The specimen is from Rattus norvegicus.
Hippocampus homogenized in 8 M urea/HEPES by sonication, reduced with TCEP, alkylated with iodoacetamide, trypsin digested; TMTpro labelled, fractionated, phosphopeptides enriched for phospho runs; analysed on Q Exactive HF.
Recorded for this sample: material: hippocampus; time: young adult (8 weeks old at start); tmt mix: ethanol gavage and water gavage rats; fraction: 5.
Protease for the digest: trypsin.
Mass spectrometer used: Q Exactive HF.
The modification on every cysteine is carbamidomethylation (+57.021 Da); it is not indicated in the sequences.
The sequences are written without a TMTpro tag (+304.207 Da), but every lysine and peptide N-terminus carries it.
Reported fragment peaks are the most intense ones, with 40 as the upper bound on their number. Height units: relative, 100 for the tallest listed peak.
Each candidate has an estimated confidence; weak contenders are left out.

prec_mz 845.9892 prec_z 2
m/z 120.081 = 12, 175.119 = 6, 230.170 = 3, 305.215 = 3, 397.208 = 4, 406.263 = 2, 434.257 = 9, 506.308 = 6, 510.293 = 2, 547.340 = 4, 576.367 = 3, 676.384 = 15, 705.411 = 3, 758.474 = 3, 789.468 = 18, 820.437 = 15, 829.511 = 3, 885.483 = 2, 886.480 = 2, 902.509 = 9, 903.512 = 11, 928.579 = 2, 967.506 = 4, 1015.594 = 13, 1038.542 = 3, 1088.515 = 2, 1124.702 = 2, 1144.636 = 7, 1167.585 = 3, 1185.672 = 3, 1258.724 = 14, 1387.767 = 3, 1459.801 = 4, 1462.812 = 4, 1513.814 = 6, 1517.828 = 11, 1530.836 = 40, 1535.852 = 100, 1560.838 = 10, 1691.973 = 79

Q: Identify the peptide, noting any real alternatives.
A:
* EIEIPLGELFAR - high

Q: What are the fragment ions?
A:
- 175.119: y1
- 506.308: y4
- 902.509: y8
- 1015.594: y9
- 1144.636: y10
- 434.257: b1
- 547.340: b2
- 676.384: b3
- 789.468: b4
- 1185.672: b8
- 885.483: y8-NH3
- 406.263: a1
- 397.208: internal-PLGE
- 510.293: internal-PLGEL
- 120.081: Imm-F
- 305.215: tag ion
- 886.480: y8-NH3+i

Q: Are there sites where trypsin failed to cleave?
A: It has none.

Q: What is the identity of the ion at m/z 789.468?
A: What appears at m/z 789.468 is b4, namely the first 4 residues (EIEI), charge 1+.

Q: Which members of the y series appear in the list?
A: y1, y4, y8, y9 and y10.